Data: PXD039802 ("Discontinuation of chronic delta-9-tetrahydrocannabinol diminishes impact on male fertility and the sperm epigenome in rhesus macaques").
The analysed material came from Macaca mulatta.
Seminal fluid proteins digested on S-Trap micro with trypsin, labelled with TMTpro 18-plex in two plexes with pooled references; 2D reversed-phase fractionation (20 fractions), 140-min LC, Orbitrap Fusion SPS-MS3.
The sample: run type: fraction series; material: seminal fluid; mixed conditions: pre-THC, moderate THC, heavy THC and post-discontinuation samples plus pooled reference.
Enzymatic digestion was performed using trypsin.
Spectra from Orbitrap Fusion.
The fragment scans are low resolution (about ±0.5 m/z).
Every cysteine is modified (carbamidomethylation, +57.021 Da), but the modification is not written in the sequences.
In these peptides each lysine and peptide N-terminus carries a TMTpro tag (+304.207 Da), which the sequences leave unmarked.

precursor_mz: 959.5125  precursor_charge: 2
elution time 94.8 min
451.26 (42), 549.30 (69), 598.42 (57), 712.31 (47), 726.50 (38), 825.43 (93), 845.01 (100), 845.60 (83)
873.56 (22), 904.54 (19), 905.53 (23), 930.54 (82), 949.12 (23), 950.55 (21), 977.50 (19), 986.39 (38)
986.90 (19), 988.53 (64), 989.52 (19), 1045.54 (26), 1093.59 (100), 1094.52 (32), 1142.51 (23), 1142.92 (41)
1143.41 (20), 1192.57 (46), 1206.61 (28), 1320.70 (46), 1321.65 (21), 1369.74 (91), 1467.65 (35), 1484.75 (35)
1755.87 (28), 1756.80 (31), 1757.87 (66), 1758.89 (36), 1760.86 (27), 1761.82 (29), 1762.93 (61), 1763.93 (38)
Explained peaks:
- 451.26: y1 +K
- 598.42: y2 +F
- 726.50: y3 +Q
- 873.56: y4 +F
- 930.54: y5 +G
- 1093.59: y6 +Y
- 1206.61: y7 +I
- 1369.74: y8 +Y
- 1484.75: y9 +D
- 549.30: b2 +ED
- 712.31: b3 +Y
- 825.43: b4 +I
- 988.53: b5 +Y
- 1045.54: b6 +G
- 1192.57: b7 +F
- 1320.70: b8 +Q
- 1467.65: b9 +F
- 950.55: precursor-H2O^2+
- 989.52: b5 M+1
- 1094.52: y6 M+1
- 1321.65: b8 M+1
Rank 1: EDYIYGFQFK, 99%
Molecular formula: C80[13C]14H134N14[15N]4O24; Calculated monoisotopic mass: 1917.0169 Da; Mass error: -3.4 ppm; Share of listed intensity explained: 58%; Bonds covered: 9 of 9; Observed mass: 1917.010 Da; Order taken from the database: none